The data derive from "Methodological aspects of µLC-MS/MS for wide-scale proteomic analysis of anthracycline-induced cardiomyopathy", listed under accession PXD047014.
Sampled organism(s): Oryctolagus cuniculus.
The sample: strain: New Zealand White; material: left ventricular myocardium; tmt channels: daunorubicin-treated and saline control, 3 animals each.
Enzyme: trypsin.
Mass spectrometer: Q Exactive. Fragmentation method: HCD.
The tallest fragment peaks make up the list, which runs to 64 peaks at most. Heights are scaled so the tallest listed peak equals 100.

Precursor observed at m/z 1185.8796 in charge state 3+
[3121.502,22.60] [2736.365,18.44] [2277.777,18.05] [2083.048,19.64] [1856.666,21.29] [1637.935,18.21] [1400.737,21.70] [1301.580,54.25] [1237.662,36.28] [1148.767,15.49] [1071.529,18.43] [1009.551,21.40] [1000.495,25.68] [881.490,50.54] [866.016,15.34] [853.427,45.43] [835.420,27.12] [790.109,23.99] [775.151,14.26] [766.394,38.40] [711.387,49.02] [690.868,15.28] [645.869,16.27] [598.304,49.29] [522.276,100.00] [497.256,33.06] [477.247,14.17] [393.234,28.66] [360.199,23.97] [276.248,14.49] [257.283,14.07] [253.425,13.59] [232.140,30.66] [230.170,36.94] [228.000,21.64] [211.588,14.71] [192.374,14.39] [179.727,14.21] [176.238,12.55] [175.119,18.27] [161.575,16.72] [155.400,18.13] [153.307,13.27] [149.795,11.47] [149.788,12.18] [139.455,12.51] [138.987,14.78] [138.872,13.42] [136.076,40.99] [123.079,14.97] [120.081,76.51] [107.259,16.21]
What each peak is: 175.119 (y1 +R), 232.140 (y2 +G), 360.199 (y3 +Q), 497.256 (y4 +H), 598.304 (y5 +T), 711.387 (y6 +L), 881.490 (y8 +AV), 1009.551 (y9 +Q), 1237.662 (y11 +DL), 1400.737 (y12 +Y), 393.234 (b1 +[TMT6plex]-Y), 522.276 (b2 +E), 766.394 (b4 +PF), 853.427 (b5 +S), 1000.495 (b6 +F), 1071.529 (b7 +A), 1301.580 (b9 +DD), 835.420 (b5-H2O), 120.081 (F immonium), 136.076 (Y immonium), 230.170 (whole tag)
Call: [TMT6plex]-YEPFSFADDIGSNNC[Methylthio]GYYDLQAVLTHQGR, firm
Modifications: a TMT 6/10/11-plex tag on the N-terminus and methylthio (MMTS) blocking on C15 | Molecular formula: C154[13C]4H228N39[15N]O50S2 | Matched intensity: 62% | Protein match: Ubiquitin carboxyl-terminal hydrolase 14 (USP14, P40826) | Residues: 400-428 | Measured neutral mass: 3554.617 Da